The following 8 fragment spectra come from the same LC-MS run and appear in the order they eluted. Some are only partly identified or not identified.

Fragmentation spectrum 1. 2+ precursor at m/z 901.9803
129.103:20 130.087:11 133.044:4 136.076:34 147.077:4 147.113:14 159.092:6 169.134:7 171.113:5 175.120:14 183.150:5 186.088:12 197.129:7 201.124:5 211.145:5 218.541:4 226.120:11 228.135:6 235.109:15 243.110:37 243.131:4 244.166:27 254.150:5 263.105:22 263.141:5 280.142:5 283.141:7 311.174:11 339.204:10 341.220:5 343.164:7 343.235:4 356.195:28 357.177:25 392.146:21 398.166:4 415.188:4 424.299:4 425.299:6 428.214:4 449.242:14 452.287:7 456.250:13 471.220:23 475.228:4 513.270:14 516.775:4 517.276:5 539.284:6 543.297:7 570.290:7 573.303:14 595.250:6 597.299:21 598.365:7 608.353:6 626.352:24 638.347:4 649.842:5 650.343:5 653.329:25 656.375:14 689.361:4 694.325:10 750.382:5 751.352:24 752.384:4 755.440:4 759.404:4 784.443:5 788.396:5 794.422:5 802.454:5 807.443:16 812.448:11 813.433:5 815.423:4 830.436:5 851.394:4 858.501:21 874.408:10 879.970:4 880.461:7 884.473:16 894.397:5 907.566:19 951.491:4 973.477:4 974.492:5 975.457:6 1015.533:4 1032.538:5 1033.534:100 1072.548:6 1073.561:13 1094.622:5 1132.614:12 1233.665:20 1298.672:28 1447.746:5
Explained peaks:
m/z 147.11: y1
m/z 597.30: y5
m/z 807.44: y7
m/z 1033.53: y9
m/z 517.28: y9++
m/z 1132.61: y10
m/z 1447.75: y13
m/z 186.09: b2
m/z 243.11: b3
m/z 356.20: b4
m/z 471.22: b5
m/z 570.29: b6
m/z 129.10: y1-H2O
m/z 130.09: y1-NH3
m/z 1015.53: y9-H2O
m/z 653.33: b7-H2O
m/z 357.18: AGLD internal
Possible sequences:
1) [+43.0058]-AAGLDVTVPEPLPTDHK [0.90]
Precursor mass error: +13.9 ppm
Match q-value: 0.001
Protein match: Glyoxylate reductase/hydroxypyruvate reductase (NEMVEDRAFT_v1g159915, A7RL06)
Neutral mass: 1801.946 Da
Order not fixed by the main ion series: A1-A2, P9-E10, P11-L12, P13-H16

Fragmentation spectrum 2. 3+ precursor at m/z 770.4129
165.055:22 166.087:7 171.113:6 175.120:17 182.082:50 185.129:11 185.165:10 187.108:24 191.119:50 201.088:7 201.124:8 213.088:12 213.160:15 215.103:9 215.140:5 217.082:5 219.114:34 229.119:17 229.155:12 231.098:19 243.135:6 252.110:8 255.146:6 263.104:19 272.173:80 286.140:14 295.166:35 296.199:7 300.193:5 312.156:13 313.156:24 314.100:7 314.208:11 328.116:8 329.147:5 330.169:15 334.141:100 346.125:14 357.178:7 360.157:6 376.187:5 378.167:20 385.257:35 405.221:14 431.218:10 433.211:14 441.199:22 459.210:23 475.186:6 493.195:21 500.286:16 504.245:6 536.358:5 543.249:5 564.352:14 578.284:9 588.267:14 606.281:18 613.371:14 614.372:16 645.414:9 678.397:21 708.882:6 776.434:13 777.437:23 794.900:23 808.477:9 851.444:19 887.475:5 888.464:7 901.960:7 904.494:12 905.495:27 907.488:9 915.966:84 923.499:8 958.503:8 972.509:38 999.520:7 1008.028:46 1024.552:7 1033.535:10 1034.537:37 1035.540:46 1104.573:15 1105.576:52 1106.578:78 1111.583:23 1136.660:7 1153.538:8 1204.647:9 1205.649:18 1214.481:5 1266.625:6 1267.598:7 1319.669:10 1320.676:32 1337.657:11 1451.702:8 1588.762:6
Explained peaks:
m/z 182.08: y1
m/z 295.17: y2
m/z 213.16: b2
m/z 314.21: b3
m/z 564.35: b5
m/z 678.40: b6
m/z 708.88: b12++
m/z 794.90: b14++
m/z 851.44: b15++
m/z 915.97: b16++
m/z 972.51: b17++
m/z 1008.03: b18++
m/z 296.20: b3-H2O
m/z 999.52: b18-NH3++
m/z 185.17: a2
m/z 536.36: a5
m/z 286.14: GDL internal
Possible sequences:
1) LVTIHNPIC[+57.0215]RPDGDLELALY [0.99]
Precursor mass error: +12.3 ppm
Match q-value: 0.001
Protein match: Urease (NEMVEDRAFT_v1g98292, A7RYZ6)
Neutral mass: 2308.217 Da
Order not fixed by the main ion series: L1-V2, I4-H5, P7-D12, G13-D14

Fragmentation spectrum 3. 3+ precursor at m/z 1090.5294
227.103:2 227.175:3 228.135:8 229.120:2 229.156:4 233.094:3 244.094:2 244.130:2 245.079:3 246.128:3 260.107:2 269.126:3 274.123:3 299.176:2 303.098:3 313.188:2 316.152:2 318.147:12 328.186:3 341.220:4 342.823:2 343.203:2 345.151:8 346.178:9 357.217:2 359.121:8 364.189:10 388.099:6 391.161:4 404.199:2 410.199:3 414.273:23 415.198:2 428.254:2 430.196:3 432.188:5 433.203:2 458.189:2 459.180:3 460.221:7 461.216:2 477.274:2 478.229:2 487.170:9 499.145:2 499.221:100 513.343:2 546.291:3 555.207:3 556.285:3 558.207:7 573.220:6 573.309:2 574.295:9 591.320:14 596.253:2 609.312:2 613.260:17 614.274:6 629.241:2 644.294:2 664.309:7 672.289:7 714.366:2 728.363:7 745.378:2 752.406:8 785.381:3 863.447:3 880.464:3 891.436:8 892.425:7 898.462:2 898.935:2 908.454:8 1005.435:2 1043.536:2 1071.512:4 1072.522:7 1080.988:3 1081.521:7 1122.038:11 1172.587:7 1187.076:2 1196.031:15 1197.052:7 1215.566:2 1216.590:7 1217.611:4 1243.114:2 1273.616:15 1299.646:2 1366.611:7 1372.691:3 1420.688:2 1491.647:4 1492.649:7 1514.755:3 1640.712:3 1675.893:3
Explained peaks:
m/z 556.29: y5
m/z 328.19: y6++
m/z 752.41: y7
m/z 880.46: y8
m/z 1043.54: y9
m/z 1172.59: y10
m/z 1122.04: y19++
m/z 1243.11: y21++
m/z 1299.65: y22++
m/z 244.09: b3
m/z 359.12: b4
m/z 458.19: b5
m/z 573.22: b6
m/z 672.29: b7
m/z 785.38: b8
m/z 898.46: b9
m/z 863.45: y8-NH3
m/z 1514.76: y13-NH3
m/z 555.21: b6-H2O
m/z 430.20: a5
m/z 644.29: a7
Possible sequences:
1) GGEDVDVIIEPQDNQEFLVEYQPVNTGKH [0.90]
Precursor mass error: +4.3 ppm
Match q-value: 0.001
Protein match: Calponin-homology (CH) domain-containing protein (NEMVEDRAFT_v1g239614, A7RNL3)
Neutral mass: 3268.566 Da
Order not fixed by the main ion series: G1-E3, P11-V19, N25-H29

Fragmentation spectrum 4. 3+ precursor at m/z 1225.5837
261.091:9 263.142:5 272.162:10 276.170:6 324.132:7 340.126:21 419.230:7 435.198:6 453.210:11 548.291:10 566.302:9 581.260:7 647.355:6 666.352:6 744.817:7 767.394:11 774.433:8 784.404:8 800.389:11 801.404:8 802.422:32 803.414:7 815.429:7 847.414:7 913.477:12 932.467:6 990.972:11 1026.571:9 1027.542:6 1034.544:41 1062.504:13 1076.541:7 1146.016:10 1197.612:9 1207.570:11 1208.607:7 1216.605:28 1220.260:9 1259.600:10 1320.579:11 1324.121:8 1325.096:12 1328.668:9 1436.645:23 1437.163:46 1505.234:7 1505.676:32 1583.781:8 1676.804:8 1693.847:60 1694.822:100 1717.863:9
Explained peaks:
m/z 666.35: y6
m/z 767.39: y7
m/z 1034.54: y10
m/z 1197.61: y11
m/z 1583.78: y15
m/z 1436.65: y26++
m/z 272.16: b3
m/z 419.23: b4
m/z 566.30: b5
m/z 802.42: b7
m/z 1320.58: b23++
m/z 548.29: b5-H2O
m/z 647.36: b6-H2O
m/z 784.40: b7-H2O
m/z 774.43: a7
Possible sequences:
1) SIAFFVHPDDDVMVEC[+57.0215]LDGSNKYPAVTGGEYLK isolated at M+1 [0.50]
2) SIAFFVHPDDDVMVEC[+57.0215]LDGSN[+0.9840]KYPAVTGGEYLK [0.40]
Either deamidation, or the instrument picked a heavier isotope.
Protein match: Non-haem dioxygenase N-terminal domain-containing protein (NEMVEDRAFT_v1g243205, A7S6H3)
Neutral mass: 3673.729 Da (M+1 peak)

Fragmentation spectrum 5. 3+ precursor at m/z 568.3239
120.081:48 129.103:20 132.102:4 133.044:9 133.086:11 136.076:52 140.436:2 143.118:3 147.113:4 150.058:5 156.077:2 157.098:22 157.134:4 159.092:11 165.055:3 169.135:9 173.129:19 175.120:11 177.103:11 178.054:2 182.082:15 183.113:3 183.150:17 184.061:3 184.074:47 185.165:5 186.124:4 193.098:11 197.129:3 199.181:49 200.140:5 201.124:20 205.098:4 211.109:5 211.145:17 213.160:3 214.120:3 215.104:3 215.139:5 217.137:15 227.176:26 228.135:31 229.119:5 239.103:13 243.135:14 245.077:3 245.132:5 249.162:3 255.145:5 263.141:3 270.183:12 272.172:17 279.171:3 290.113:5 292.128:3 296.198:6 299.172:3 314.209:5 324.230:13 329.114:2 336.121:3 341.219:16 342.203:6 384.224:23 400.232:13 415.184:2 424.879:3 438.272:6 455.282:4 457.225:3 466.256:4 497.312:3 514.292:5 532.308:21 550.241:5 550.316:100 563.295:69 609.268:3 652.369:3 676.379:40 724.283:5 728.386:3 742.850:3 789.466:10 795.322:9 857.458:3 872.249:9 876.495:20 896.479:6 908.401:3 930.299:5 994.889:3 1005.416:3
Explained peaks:
m/z 175.12: y1
m/z 272.17: y2
m/z 400.23: y3
m/z 563.30: y4
m/z 676.38: y5
m/z 789.47: y6
m/z 876.50: y7
m/z 227.18: b2
m/z 314.21: b3
m/z 728.39: b7
m/z 255.15: y2-NH3
m/z 296.20: b3-H2O
m/z 896.48: b9-H2O
m/z 199.18: a2
m/z 415.18: LGDE internal
m/z 136.08: immonium Y
Possible sequences:
1) LLSLGDEVSLLYQPR [0.99]
Precursor mass error: +11.6 ppm
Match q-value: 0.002
Protein match: Tight junction protein ZO-1 (NEMVEDRAFT_v1g242549, A7S398)
Neutral mass: 1701.950 Da
Order not fixed by the main ion series: L4-E7

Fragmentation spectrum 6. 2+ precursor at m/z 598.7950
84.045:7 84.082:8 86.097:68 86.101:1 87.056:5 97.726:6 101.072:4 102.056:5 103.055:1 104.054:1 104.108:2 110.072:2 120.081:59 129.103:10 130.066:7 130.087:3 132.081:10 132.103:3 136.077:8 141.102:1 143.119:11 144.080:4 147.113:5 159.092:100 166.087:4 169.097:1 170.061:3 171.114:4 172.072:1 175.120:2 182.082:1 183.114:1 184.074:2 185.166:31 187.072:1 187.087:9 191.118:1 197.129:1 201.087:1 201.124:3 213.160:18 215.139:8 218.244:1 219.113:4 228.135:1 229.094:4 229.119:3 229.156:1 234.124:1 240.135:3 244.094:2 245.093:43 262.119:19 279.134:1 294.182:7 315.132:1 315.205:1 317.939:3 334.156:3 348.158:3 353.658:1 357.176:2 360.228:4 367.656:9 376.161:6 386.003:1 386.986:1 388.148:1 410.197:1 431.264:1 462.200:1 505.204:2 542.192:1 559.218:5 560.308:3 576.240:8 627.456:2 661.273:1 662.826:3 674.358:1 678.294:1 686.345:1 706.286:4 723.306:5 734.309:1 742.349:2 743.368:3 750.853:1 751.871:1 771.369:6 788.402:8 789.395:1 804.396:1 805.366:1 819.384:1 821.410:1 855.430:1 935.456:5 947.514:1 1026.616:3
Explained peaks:
m/z 262.12: y2
m/z 213.16: b2
m/z 360.23: b3
m/z 431.26: b4
m/z 560.31: b5
m/z 674.36: b6
m/z 788.40: b7
m/z 935.46: b8
m/z 771.37: b7-NH3
m/z 185.17: a2
m/z 191.12: FA-CO internal
m/z 201.09: AE internal
m/z 219.11: FA internal
m/z 229.09: NN internal
m/z 244.09: EN internal
m/z 315.13: AEN internal
m/z 334.16: FW internal
m/z 348.16: FAE internal
m/z 376.16: NNF internal
m/z 462.20: FAEN internal
m/z 505.20: ENNF internal
m/z 84.05: immonium E-H2O
m/z 86.10: immonium L/I
m/z 87.06: immonium N
m/z 102.06: immonium E
m/z 120.08: immonium F
m/z 159.09: immonium W
Possible sequences:
1) IVFAENNFWG [0.75]
Neutral mass: 1195.575 Da

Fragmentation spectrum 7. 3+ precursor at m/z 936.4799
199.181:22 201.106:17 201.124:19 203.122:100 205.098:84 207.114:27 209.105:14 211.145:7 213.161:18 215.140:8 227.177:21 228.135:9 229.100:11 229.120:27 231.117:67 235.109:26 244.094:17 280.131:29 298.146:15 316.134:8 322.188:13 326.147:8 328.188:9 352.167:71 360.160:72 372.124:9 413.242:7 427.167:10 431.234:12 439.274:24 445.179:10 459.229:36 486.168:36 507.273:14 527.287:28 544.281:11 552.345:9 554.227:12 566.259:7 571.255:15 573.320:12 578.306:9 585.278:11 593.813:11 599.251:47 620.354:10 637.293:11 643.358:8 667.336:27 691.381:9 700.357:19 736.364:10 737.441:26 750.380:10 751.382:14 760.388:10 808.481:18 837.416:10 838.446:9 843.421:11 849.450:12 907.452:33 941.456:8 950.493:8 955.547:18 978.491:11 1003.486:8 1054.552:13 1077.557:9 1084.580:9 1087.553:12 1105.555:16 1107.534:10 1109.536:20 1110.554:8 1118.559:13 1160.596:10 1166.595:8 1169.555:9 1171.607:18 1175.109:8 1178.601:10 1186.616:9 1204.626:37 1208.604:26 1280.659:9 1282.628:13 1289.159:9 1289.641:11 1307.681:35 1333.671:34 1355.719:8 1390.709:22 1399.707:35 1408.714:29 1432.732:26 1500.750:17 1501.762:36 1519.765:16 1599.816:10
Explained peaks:
m/z 439.27: y4
m/z 552.35: y5
m/z 737.44: y7
m/z 808.48: y8
m/z 955.55: y9
m/z 1084.58: y10
m/z 1171.61: y11
m/z 1399.71: y13
m/z 700.36: y13++
m/z 1500.75: y14
m/z 1599.82: y15
m/z 1118.56: y21++
m/z 1175.11: y22++
m/z 1289.16: y24++
m/z 231.12: b2
m/z 360.16: b3
m/z 459.23: b4
m/z 643.36: b6
m/z 1109.54: b10
m/z 1208.60: b11
m/z 1307.68: b12
m/z 1408.71: b13
m/z 213.16: y2-H2O
m/z 1166.60: y22-NH3++
m/z 1280.66: y24-NH3++
m/z 1289.64: b12-H2O
m/z 1390.71: b13-H2O
m/z 203.12: a2
m/z 431.23: a4
m/z 316.13: PMS internal
m/z 322.19: IHA internal
m/z 328.19: VEV internal
m/z 413.24: EVLA internal
m/z 445.18: PMSE internal
Possible sequences:
1) MVEVLAEEAHVVTPMSEFAGQIHAIV [0.99]
Precursor mass error: +5.2 ppm
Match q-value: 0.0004
Protein match: Vitellogenin (NEMVEDRAFT_v1g205229, A7S177)
Neutral mass: 2806.418 Da
Order not fixed by the main ion series: M1-V2, E7-H10, P14-M15, G20-Q21, H23-V26

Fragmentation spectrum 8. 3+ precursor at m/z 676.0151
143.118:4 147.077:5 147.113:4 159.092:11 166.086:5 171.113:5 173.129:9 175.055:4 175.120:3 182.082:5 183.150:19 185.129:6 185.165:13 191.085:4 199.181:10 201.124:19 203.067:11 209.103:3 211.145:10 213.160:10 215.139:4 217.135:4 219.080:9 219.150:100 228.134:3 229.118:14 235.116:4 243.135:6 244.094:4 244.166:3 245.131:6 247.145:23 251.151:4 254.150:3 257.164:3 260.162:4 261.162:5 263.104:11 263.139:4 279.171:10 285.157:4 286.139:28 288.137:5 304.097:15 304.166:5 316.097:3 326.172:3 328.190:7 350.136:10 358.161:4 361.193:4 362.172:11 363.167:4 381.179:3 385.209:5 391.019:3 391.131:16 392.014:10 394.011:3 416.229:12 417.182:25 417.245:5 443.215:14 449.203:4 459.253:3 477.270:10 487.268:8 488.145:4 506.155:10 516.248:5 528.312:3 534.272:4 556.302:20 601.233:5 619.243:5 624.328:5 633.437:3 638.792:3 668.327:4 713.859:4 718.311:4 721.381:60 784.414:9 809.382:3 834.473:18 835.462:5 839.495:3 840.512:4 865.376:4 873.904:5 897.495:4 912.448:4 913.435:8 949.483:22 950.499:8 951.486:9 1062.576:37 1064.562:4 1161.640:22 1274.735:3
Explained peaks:
m/z 166.09: y1
m/z 279.17: y2
m/z 416.23: y3
m/z 487.27: y4
m/z 624.33: y5
m/z 721.38: y6
m/z 361.19: y6++
m/z 834.47: y7
m/z 949.48: y8
m/z 1062.58: y9
m/z 1161.64: y10
m/z 1274.74: y11
m/z 247.15: b2
m/z 362.17: b3
m/z 449.20: b4
m/z 865.38: b8
m/z 261.16: y2-H2O
m/z 219.15: a2
m/z 286.14: GDI internal
m/z 304.10: MGD internal
m/z 326.17: DIP internal
m/z 328.19: DIV internal
m/z 350.14: FDS internal
m/z 385.21: GDIV internal
m/z 391.13: DSMG internal
m/z 417.18: MGDI internal
m/z 443.22: PHAH internal
m/z 556.30: PHAHI internal
Possible sequences:
1) VFDSMGDIVLDIPHAHIF [0.99]
Precursor mass error: +10.1 ppm
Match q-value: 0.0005
Protein match: Programmed cell death protein 4 (NEMVEDRAFT_v1g233387, A7SMV1)
Neutral mass: 2025.023 Da
Order not fixed by the main ion series: V1-F2, M5-D7

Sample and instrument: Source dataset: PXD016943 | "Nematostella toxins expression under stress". Derived from Nematostella vectensis. Proteolysis was carried out with trypsin. Fragmentation was carried out by HCD, with Q Exactive as the instrument.